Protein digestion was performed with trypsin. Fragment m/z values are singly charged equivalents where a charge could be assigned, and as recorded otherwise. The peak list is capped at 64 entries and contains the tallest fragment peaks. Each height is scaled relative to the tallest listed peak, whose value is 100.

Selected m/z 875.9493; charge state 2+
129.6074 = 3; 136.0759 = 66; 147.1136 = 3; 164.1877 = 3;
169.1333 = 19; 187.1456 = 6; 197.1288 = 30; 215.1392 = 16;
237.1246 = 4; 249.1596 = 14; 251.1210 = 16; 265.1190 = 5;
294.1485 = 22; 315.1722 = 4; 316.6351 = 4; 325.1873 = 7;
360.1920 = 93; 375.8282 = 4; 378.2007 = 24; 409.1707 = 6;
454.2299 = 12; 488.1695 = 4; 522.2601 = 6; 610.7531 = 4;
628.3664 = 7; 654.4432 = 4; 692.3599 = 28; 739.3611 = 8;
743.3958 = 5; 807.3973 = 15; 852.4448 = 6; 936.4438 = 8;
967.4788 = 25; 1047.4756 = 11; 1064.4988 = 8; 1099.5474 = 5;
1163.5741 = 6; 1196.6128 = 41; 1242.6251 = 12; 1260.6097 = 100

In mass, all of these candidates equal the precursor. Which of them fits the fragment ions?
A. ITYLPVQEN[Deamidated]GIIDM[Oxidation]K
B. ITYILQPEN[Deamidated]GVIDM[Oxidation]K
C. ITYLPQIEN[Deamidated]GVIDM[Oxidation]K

A: ITYLPVQEN[Deamidated]GIIDM[Oxidation]K.

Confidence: very strong, 99%
Peak identities: 1260.6097 y11, 360.1920 b3-H2O, 136.0759 immonium Y, 1196.6128 y11-CH4SO, 197.1288 b2-H2O, 692.3599 y6, 378.2007 b3, 294.1485 y2, 215.1392 b2, 807.3973 y7, 1242.6251 y11-H2O, 454.2299 int(PVQE), 1047.4756 y9-NH3, 936.4438 y8, 1064.4988 y9, 628.3664 y6-CH4SO, 325.1873 int(PVQ), 522.2601 y4, 187.1456 a2, 409.1707 y3, 1163.5741 y10, 1099.5474 b10-NH3, 265.1190 int(TY), 743.3958 y7-CH4SO, 237.1246 int(TY-CO), 147.1136 y1